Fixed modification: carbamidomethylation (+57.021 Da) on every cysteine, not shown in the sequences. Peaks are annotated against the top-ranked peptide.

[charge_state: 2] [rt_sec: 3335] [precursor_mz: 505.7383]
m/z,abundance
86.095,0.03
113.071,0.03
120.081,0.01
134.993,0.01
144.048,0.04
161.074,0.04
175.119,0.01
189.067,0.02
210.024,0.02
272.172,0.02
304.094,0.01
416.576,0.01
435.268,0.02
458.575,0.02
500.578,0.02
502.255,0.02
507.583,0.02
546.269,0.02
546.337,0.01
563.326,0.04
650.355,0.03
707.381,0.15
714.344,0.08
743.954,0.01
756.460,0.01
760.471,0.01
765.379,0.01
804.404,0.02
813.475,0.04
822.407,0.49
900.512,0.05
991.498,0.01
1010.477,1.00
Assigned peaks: 86.095 -> imm(L/I), 120.081 -> imm(F), 161.074 -> a_2, 175.119 -> y_1, 189.067 -> b_2, 304.094 -> b_3, 435.268 -> y_3, 563.326 -> y_4, 650.355 -> y_5, 707.381 -> y_6, 804.404 -> y_7-18, 822.407 -> y_7
Proposed sequence: GMDGSQFLR 99%
Elemental formula: C42H67N13O14S
Calculated mass: 1009.4651 Da
Intensity explained: 38%
Bonds covered: 6 of 8
Observed mass: 1009.462 Da

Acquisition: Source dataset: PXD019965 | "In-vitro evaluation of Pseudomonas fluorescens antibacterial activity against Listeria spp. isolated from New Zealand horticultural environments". The specimen is from Pseudomonas fluorescens. Cultures grown 24 h in BHI broth, pelleted; whole-cell lysates urea-denatured, cysteines alkylated with iodoacetamide, trypsin digested; nanoLC-MS/MS on TripleTOF 6600 with information-dependent acquisition, ProteinPilot search against UniProt P. fluorescens. Recorded for this sample: material: cells; medium: BHI broth; time: 24 h growth; extract: whole-cell lysate, tryptic digest. The proteins had been digested by trypsin. Acquisition instrument: TripleTOF 6600.